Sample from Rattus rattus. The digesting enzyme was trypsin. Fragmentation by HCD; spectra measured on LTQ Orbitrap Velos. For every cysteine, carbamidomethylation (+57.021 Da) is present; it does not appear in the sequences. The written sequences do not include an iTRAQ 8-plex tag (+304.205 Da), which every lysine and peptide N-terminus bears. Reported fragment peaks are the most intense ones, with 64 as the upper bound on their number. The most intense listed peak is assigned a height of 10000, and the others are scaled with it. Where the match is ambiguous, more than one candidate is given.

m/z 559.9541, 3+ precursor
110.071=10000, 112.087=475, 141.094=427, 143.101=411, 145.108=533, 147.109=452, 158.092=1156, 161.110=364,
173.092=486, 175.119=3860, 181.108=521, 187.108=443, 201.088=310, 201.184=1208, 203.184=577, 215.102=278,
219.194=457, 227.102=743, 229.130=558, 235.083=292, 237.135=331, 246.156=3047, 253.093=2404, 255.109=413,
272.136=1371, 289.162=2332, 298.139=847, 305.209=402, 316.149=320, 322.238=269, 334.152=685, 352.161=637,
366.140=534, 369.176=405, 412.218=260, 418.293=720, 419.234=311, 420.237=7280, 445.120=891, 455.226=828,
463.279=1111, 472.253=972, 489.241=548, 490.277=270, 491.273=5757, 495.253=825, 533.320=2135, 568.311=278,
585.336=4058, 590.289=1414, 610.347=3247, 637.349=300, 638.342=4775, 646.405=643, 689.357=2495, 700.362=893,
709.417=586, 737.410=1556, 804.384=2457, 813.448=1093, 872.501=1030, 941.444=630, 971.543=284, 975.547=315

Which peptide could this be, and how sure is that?
- DAFVHDVTAENR (99%)

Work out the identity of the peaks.
Imm-H: 110.071
Imm-R-17: 112.087
y(1)-17: 158.092
int. TA: 173.092
y(1): 175.119
int. DV-28: 187.108
int. AE: 201.088
int. DV: 215.102
int. VH: 237.135
int. HD: 253.093
y(2)-17: 272.136
y(2): 289.162
int. DVT-18: 298.139
intact tag: 305.209
int. DVT: 316.149
int. VHD: 352.161
b(1): 420.237
a(2): 463.279
y(4): 489.241
b(2): 491.273
b(6)(2+): 495.253
y(5): 590.289
a(3): 610.347
b(3): 638.342
y(6): 689.357
a(4): 709.417
b(4): 737.410
y(7): 804.384
y(8): 941.444